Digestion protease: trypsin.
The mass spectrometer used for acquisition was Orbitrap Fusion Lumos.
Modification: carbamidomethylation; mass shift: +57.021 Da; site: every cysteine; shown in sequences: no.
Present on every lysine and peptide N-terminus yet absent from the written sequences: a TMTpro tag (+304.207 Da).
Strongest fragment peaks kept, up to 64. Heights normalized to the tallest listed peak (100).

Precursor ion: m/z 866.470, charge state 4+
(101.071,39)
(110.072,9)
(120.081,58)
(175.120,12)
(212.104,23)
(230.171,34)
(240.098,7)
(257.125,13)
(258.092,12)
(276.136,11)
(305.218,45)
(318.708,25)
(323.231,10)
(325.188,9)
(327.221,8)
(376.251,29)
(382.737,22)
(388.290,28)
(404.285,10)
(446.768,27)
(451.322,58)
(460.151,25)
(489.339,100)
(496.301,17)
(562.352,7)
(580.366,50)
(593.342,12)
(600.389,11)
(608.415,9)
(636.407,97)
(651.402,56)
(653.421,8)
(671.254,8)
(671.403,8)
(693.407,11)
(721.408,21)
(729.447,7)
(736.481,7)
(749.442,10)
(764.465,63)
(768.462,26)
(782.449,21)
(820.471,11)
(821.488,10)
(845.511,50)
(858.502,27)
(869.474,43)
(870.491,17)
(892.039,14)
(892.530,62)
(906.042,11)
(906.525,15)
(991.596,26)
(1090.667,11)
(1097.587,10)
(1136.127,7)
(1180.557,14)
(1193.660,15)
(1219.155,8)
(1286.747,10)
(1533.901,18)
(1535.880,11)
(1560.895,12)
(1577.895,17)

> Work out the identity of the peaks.
101.07 = immonium Q, 120.08 = immonium F, 212.10 = int PN, 257.13 = int QQ, 258.09 = int PC, 276.14 = int FQ, 305.22 = cleaved tag, 325.19 = int PNL, 376.25 = b1, 451.32 = y1, 460.15 = int PCSD, 489.34 = b2, 562.35 = y2-H2O, 580.37 = y2, 593.34 = int CK, 608.42 = a3, 636.41 = b3, 651.40 = y3, 721.41 = int GACK, 764.47 = b4, 782.45 = y4, 869.47 = y5, 892.53 = b5, 906.04 = b11^2, 991.60 = b6, 1090.67 = b7, 1193.66 = y8

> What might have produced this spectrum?
ALFQQVVGACKPCSDPNLSMAEK
Confidence: very high